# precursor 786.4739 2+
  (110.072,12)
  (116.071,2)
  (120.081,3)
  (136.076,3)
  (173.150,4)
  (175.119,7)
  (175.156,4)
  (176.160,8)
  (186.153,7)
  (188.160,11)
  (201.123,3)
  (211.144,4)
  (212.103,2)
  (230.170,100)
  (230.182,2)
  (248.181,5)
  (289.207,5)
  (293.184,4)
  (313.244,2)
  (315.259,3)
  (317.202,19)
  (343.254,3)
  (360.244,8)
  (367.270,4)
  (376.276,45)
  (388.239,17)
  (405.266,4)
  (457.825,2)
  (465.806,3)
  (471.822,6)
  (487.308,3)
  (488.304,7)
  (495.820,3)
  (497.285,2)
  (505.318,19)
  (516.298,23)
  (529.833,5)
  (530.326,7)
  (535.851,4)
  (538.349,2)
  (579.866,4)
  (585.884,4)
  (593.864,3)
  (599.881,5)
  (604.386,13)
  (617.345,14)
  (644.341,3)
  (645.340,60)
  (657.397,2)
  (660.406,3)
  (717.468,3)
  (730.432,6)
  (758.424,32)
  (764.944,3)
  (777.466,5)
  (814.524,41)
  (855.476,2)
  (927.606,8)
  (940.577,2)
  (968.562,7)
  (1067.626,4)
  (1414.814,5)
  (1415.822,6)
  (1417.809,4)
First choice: [TMT6plex]-SAQELPLVEK[TMT6plex], probability 99%
Chemical formula: C65[13C]8H124N14[15N]2O21
Monoisotopic mass: 1570.9336 Da
Precursor mass error: -0.2 ppm
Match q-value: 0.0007
Protein match: Nuclear factor of activated T-cells, cytoplasmic 1 (Nfatc1, O88942)
Position in protein: 592-601
Order taken from the database: none
Peak identities: 376.276 [y1 +K[TMT6plex]]; 505.318 [y2 +E]; 604.386 [y3 +V]; 717.468 [y4 +L]; 814.524 [y5 +P]; 927.606 [y6 +L]; 317.202 [b1 +[TMT6plex]-S]; 388.239 [b2 +A]; 516.298 [b3 +Q]; 645.340 [b4 +E]; 758.424 [b5 +L]; 855.476 [b6 +P]; 968.562 [b7 +L]; 1067.626 [b8 +V]; 487.308 [y2-H2O]; 289.207 [a1]; 360.244 [a2]; 488.304 [a3]; 617.345 [a4]; 730.432 [a5]; 777.466 [parent-H2O 2+]; 211.144 [internal LP]; 230.170 [intact tag]

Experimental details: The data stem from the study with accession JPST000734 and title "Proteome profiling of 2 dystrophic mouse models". The sample material stems from Mus musculus. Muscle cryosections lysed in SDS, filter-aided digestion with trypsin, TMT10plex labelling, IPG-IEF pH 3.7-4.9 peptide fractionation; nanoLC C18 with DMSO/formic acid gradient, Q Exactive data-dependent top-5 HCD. Recorded for this sample: strain: C57BL/6 background; material: tibialis anterior muscle; health: mixed: healthy and Duchenne muscular dystrophy models; multiplexed genotypes: wild type, mdx, mdx52 (3 mice each); fraction: IEF fraction 55. The protease used was trypsin. Instrument = Q Exactive; fragmentation = HCD.